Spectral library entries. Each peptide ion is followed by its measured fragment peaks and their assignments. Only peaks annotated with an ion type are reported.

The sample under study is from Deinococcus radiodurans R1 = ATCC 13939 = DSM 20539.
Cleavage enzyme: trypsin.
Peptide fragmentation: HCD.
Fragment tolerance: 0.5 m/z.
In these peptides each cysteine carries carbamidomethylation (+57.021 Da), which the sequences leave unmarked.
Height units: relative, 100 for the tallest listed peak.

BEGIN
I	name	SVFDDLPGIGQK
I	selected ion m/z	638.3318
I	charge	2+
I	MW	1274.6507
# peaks
#1 mz:599.47 ab:100 <y6>
#2 mz:159.20 ab:92 <a2>
#3 mz:1089.73 ab:53 <y10>
#4 mz:120.13 ab:44 <imm F>
#5 mz:187.15 ab:28 <b2>
#6 mz:942.67 ab:25 <y9>
#7 mz:712.55 ab:24 <y7>
#8 mz:332.24 ab:20 <y3>
#9 mz:600.58 ab:19 <y6 M+1>
#10 mz:1090.75 ab:18 <y10 M+1>
#11 mz:827.59 ab:15 <y8>
#12 mz:546.32 ab:12 <b5-18>
#13 mz:445.33 ab:9 <y4>
#14 mz:432.31 ab:8 <b4-17>
#15 mz:502.34 ab:8 <y5>
#16 mz:943.73 ab:7 <y9 M+1>
#17 mz:129.14 ab:6 <y1-18>
#18 mz:582.37 ab:6 <y6-17>
#19 mz:147.07 ab:6 <y1>
#20 mz:831.56 ab:5 <b8>
END
Probability correct: 99%

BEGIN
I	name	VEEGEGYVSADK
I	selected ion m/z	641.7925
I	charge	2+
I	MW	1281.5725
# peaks
#1 mz:1054.65 ab:100 <y10>
#2 mz:201.17 ab:95 <a2>
#3 mz:229.25 ab:92 <b2>
#4 mz:420.27 ab:60 <y4>
#5 mz:925.59 ab:59 <y9>
#6 mz:739.52 ab:53 <y7>
#7 mz:519.26 ab:33 <y5>
#8 mz:1055.60 ab:27 <y10 M+1>
#9 mz:1183.77 ab:26 <y11>
#10 mz:1036.64 ab:25 <y10-18>
#11 mz:926.57 ab:21 <y9 M+1>
#12 mz:333.23 ab:16 <y3>
#13 mz:868.61 ab:13 <y8>
#14 mz:682.47 ab:13 <y6>
#15 mz:358.24 ab:12 <b3>
#16 mz:262.20 ab:11 <y2>
#17 mz:421.29 ab:11 <y4 M+1>
#18 mz:740.52 ab:9 <y7 M+1>
#19 mz:147.18 ab:8 <y1>
#20 mz:316.19 ab:8 <y3-17>
#21 mz:244.17 ab:6 <y2-18>
#22 mz:129.24 ab:6 <y1-18>
#23 mz:908.54 ab:6 <y9-17>
#24 mz:907.63 ab:5 <y9-18>
#25 mz:764.42 ab:5 <b7>
#26 mz:1184.76 ab:4 <y11 M+1>
#27 mz:520.16 ab:4 <y5 M+1>
#28 mz:397.36 ab:4 <b4-18>
END
Probability correct: 99%